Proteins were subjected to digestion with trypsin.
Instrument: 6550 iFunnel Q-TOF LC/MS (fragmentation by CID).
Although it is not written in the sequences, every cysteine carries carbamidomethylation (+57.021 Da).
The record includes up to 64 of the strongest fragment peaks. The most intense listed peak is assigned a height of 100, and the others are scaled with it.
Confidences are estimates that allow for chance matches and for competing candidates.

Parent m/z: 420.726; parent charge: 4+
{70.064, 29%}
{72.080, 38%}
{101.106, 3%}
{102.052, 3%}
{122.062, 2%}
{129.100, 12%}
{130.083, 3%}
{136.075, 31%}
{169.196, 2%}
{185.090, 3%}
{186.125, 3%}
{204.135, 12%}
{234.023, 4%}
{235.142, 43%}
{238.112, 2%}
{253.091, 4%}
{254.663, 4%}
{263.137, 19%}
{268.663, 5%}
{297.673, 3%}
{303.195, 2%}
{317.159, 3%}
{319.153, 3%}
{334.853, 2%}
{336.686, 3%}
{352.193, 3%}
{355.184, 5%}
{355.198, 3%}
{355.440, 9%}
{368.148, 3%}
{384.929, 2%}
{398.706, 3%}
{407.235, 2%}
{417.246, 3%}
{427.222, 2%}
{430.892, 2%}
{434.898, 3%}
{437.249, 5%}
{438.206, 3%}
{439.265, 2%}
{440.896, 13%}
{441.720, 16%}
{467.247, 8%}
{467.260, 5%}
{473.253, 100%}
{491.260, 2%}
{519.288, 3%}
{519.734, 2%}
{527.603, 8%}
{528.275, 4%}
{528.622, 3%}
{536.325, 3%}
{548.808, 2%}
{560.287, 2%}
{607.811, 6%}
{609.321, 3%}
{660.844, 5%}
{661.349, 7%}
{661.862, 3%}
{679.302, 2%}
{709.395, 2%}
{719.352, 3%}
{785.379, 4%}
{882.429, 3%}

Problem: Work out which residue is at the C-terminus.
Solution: K = lysine.

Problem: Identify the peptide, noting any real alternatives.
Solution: VYPPNKVPSLEHDGK, 99%

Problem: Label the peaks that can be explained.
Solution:
y2+	204.135
y7+	785.379
y8+	882.429
y8++	441.720
y9++	491.260
y12++	660.844
y12+++	440.896
y13+++	473.253
y14+++	527.603
b2+	263.137
y2-H2O+	186.125
y4-H2O+	438.206
a2+	235.142
int. PS	185.090
int. HD	253.091
int. PPNK	437.249
int. PNKV	439.265
int. PSLEHD	679.302
immonium P	70.064
immonium V	72.080
immonium K	101.106
immonium Y	136.075
y12++ isotope	661.349

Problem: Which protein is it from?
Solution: glutathione transferase (L484_005714, W9QWL1, Morus notabilis), residues 74 to 88.